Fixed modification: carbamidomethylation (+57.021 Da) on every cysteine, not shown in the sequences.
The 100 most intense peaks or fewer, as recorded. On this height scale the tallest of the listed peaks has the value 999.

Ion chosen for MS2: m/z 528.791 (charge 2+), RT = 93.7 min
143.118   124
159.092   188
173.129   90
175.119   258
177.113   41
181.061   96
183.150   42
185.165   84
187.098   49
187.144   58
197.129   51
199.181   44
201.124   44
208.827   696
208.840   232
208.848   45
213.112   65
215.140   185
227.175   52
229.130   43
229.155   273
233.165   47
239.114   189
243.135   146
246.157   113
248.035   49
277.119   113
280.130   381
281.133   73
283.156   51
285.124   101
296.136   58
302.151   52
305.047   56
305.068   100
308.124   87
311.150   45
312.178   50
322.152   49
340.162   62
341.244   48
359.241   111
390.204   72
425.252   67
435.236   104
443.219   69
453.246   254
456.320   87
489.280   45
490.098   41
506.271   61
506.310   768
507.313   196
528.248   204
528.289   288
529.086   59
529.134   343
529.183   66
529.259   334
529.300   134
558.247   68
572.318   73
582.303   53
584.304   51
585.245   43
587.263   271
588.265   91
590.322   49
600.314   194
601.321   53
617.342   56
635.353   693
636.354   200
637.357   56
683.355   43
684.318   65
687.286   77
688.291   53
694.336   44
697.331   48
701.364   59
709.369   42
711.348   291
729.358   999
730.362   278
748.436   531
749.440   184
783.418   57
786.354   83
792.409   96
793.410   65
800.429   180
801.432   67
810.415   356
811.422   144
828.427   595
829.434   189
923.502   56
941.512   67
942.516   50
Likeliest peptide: HTTIFEVLP 99%
Modifications: none; Molecular formula: C50H77N11O14; Cleavages seen: 7 of 8; Specificity: one end was not made by the enzyme; Stretches of unproven order: H1-T2
Marked peaks: 229.16 -> y2 | 239.11 -> b2 | 340.16 -> b3 | 453.25 -> b4 | 600.31 -> b5 | 729.36 -> b6 | 828.43 -> b7 | 941.51 -> b8 | 322.15 -> b3-H2O | 435.24 -> b4-H2O | 582.30 -> b5-H2O | 711.35 -> b6-H2O | 810.42 -> b7-H2O | 923.50 -> b8-H2O | 425.25 -> a4 | 572.32 -> a5 | 701.36 -> a6 | 800.43 -> a7 | 390.20 -> internal-IFE | 601.32 -> b5 isotope | 730.36 -> b6 isotope | 801.43 -> a7 isotope | 811.42 -> b7-H2O isotope | 829.43 -> b7 isotope | 942.52 -> b8 isotope

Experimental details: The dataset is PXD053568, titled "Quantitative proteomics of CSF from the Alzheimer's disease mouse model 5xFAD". The analysed material came from Mus musculus. The sample: material: cerebrospinal fluid. Proteins were proteolysed with trypsin. Instrument used: Q Exactive HF. Fragmentation used: HCD.